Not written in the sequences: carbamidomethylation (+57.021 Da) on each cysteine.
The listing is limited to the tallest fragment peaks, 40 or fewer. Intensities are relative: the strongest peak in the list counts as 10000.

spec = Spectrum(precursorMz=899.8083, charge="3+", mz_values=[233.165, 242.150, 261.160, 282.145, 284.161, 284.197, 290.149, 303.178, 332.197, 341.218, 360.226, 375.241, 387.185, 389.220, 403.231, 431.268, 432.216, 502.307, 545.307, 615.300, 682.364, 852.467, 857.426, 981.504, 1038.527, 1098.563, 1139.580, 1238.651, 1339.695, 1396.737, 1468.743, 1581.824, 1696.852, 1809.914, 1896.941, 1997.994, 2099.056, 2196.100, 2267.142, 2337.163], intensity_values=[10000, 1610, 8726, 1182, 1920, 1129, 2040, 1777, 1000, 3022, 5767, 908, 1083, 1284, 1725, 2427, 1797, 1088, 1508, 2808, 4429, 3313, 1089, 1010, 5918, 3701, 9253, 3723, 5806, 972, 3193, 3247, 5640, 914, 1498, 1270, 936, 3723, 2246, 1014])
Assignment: FIVAAPTTSIDLETVTGEGIHIEQR
Match confidence: 99%
Monoisotopic mass: 2696.4021 Da | Precursor error: +0.4 ppm | Matched intensity: 87% | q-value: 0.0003 | Protein match: Methylthioribose-1-phosphate isomerase (MRI1, A0A2J8DWA0) | Protein positions: 280-304 | Neutral mass: 2696.403 Da
Annotated peaks: 233.165 a2 | 242.150 int VAA | 261.160 b2 | 284.197 int IVA | 303.178 y2 | 360.226 b3 | 387.185 int PTTS | 389.220 y6-H2O++ | 431.268 b4 | 432.216 y3 | 502.307 b5 | 545.307 y4 | 615.300 int PTTSID | 682.364 y5 | 852.467 y7 | 981.504 y8 | 1038.527 y9 | 1098.563 y20++ | 1139.580 y10 | 1238.651 y11 | 1339.695 y12 | 1468.743 y13 | 1581.824 y14 | 1696.852 y15 | 1809.914 y16 | 1896.941 y17 | 1997.994 y18 | 2099.056 y19 | 2196.100 y20 | 2267.142 y21

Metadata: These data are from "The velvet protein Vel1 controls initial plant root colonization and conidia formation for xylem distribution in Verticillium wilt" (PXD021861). Sampled organism(s): Verticillium dahliae JR2. Sample details: strain: JR2; material: mycelium; medium: potato dextrose medium; time: 72 h growth; extract: GFP-Trap affinity pull-down. Protease used: trypsin. Instrument for these spectra: Q Exactive HF. Fragment m/z values are singly charged equivalents where a charge could be assigned, and as recorded otherwise.